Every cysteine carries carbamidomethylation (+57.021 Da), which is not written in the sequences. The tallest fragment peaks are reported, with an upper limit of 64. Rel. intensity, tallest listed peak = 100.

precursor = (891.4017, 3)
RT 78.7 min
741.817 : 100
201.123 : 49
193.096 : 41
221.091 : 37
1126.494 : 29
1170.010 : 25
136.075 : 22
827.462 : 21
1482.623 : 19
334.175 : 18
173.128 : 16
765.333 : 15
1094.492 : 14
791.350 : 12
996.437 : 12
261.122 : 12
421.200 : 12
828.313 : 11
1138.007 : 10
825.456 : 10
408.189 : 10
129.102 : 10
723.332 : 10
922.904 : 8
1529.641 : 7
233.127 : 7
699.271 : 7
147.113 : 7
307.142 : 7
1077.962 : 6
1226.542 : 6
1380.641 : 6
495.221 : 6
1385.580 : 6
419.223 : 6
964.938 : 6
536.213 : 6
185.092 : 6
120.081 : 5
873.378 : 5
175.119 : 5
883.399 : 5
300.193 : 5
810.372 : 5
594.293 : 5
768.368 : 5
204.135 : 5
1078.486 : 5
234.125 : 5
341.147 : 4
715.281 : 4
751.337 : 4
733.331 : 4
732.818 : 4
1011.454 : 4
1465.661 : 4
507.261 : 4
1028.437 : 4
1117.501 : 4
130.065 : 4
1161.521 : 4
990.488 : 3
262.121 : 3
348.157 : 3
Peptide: GYISPYFVTDPEKM(ox)TVEYDNCK, probability 0.99
Modified residues: oxidation on M14
Chemical formula: C119H174N26O40S2
Calculated monoisotopic mass: 2671.1822 Da
Precursor mass error: +0.4 ppm
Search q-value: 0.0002
Observed mass: 2671.183 Da
Stretches of unproven order: G1-Y2, S4-P5, T9-D10, P11-M14, T15-V16
Assignments: 147.113 (y_1 +K); 307.142 (y_2 +C); 536.213 (y_4 +DN); 699.271 (y_5 +Y); 828.313 (y_6 +E); 1028.437 (y_8 +TV); 1529.641 (y_12); 765.333 (y_12^2); 873.378 (y_14^2 +TD); 922.904 (y_15^2 +V); 996.437 (y_16^2 +F); 1077.962 (y_17^2 +Y); 1170.010 (y_19^2 +SP); 1226.542 (y_20^2 +I); 221.091 (b_2 +GY); 334.175 (b_3 +I); 1126.494 (b_19^2); 129.102 (y_1-H2O); 1465.661 (y_12-CH4SO); 733.331 (y_12-CH4SO^2); 1138.007 (y_19-CH4SO^2); 810.372 (b_7-H2O); 1117.501 (b_19-H2O^2); 193.096 (a_2); 185.092 (int(SP)); 233.127 (int(PY-CO)); 261.122 (int(PY)); 348.157 (int(SPY)); 408.189 (int(PYF)); 495.221 (int(SPYF)); 507.261 (int(PYFV)); 723.332 (int(PYFVTD)); 120.081 (imm F); 136.075 (imm Y)
Probable co-eluting peptide: SIVPGGEMQDWYSQGK (2+, m/z 891.41): 201.123 (b_2); 204.135 (y_2); 300.193 (b_3); 419.223 (y_4); 768.368 (y_6); 1011.454 (y_8); 1385.580 (y_12); 1482.623 (y_13)

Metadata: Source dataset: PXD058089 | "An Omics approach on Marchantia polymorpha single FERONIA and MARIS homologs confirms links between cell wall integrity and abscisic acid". Sample source (organism): Marchantia polymorpha. Conditions of this sample: run type: fraction series; material: thallus with rhizoids; pooled conditions: Tak-1, Tak-2, Mpfer-1, Mpmri-1; extract: strong cation exchange fractionation; fraction: SCX fraction 6. The digestion used trypsin. The peptide ions were fragmented by HCD; the mass spectrometer was Q Exactive Plus.